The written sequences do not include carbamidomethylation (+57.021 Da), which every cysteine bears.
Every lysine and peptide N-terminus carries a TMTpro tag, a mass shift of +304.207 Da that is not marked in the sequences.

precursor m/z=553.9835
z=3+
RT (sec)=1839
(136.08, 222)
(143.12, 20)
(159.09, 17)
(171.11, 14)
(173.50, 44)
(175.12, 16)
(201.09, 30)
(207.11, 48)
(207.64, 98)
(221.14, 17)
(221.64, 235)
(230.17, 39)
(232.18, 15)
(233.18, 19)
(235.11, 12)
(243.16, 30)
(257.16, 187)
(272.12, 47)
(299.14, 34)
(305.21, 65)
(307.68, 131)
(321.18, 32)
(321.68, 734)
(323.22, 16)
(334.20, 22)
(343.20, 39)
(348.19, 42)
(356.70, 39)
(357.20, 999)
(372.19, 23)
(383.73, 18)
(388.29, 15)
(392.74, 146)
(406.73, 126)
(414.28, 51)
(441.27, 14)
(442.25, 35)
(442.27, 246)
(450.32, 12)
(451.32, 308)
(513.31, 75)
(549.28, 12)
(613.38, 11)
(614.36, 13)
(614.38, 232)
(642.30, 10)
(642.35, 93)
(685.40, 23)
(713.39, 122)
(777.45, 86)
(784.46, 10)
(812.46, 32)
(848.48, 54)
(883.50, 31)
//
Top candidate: HAEAVAYYK, high, 99%
PTMs: only the fixed ones | Molecular formula: C65[13C]14H120N14[15N]4O20 | Monoisotopic mass: 1658.9277 Da | Backbone bonds with an ion: 8 of 8 | Neutral mass: 1658.929 Da | Residues the ladder does not order: none
Assignments: 451.32 (y(1)), 614.38 (y(2)), 777.45 (y(3)), 848.48 (y(4)), 442.27 (b(1)), 221.64 (b(1)(2+)), 513.31 (b(2)), 257.16 (b(2)(2+)), 642.35 (b(3)), 321.68 (b(3)(2+)), 713.39 (b(4)), 357.20 (b(4)(2+)), 812.46 (b(5)), 406.73 (b(5)(2+)), 883.50 (b(6)), 442.25 (b(6)(2+)), 348.19 (b(4)-H2O(2+)), 414.28 (a(1)), 614.36 (a(3)), 685.40 (a(4)), 784.46 (a(5)), 143.12 (int(AV-CO)), 171.11 (int(AV)), 201.09 (int(AE)), 207.11 (int(AY-CO)), 235.11 (int(AY)), 272.12 (int(AEA)), 136.08 (imm(Y)), 305.21 (tag ion)

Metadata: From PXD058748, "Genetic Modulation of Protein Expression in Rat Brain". Species sampled: Rattus norvegicus. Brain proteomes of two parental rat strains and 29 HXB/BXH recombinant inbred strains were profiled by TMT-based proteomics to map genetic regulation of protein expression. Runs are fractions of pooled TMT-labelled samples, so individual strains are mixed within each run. Conditions of this sample: material: whole brain. Proteolysis: trypsin. Spectra were recorded on Orbitrap Fusion using HCD fragmentation.